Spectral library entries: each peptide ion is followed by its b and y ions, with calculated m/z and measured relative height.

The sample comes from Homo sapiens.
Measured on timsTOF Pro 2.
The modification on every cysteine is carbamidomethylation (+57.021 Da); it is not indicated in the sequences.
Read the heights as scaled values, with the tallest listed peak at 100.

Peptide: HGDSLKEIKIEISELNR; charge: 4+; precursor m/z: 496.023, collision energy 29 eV
289.16 66 y2+
310.11 30 b3+
384.19 76 b7++
397.15 54 b4+
402.25 74 y3+
440.73 83 b8++
504.78 83 b9++
510.23 56 b5+
531.29 93 y4+
551.32 41 y9++
561.32 100 b10++
607.86 48 y10++
618.32 76 y5+
625.84 34 b11++
638.33 49 b6+
672.38 30 y11++
725.90 43 b13++
731.40 70 y6+
736.43 17 y12++
767.37 30 b7+
860.45 75 y7+
880.45 6 b8+
973.53 35 y8+
1008.55 19 b9+
1101.63 16 y9+
1214.71 14 y10+

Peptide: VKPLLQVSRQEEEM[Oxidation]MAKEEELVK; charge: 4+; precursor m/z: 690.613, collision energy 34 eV
359.27 93 y3+
612.30 85 y10++
617.35 91 y5+
746.39 22 y6+
874.49 62 y7+
945.53 26 y8+
991.46 70 y16++
1007.53 88 b17++
1041.00 53 y17++
1076.57 97 y9+
1105.03 100 y18++
1136.57 31 b19++
1161.57 74 y19++
1218.11 58 y20++

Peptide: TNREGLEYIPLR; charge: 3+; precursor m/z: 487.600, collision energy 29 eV
288.20 57 y2+
372.20 72 b3+
385.26 100 y3+
498.34 40 y4+
558.26 23 b5+
661.40 69 y5+
671.35 35 b6+
790.45 13 y6+
800.39 44 b7+
963.45 30 b8+
1076.54 47 b9+